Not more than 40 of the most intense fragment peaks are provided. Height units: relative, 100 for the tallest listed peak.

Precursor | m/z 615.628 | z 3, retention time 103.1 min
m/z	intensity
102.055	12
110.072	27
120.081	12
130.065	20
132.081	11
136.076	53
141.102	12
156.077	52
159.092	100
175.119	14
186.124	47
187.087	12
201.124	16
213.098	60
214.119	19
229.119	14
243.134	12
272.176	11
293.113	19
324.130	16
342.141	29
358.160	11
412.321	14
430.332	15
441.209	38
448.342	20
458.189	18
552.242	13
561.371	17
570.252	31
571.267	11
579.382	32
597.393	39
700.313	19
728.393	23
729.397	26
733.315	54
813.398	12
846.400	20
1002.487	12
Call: NVEDIELWLYEVEGH, confident
Modifications: none; Theoretical neutral mass: 1843.8628 Da; Share of listed intensity explained: 71%; Protein: Spectrin alpha chain, non-erythrocytic 1 (SPTAN1, Q13813); Protein positions: 686-700; Organism: Homo sapiens; Measured neutral mass: 1843.862 Da
Peak annotations: 102.055 (imm. E), 110.072 (imm. H), 136.076 (imm. Y), 156.077 (y1), 159.092 (imm. W), 186.124 (a2), 201.124 (int. VE-CO), 213.098 (y2), 214.119 (b2), 229.119 (int. VE), 243.134 (int. IE), 293.113 (int. YE), 324.130 (y3-H2O), 342.141 (y3), 358.160 (y6-H2O²⁺), 441.209 (y4), 458.189 (b4), 552.242 (y5-H2O), 570.252 (y5), 571.267 (b5), 700.313 (b6), 733.315 (y6), 813.398 (b7), 846.400 (y7)

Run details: Source species: Homo sapiens. The sample: material: kidney tissue; method: LC-MS/MS, Q Exactive HF. Fragmentation was carried out by HCD.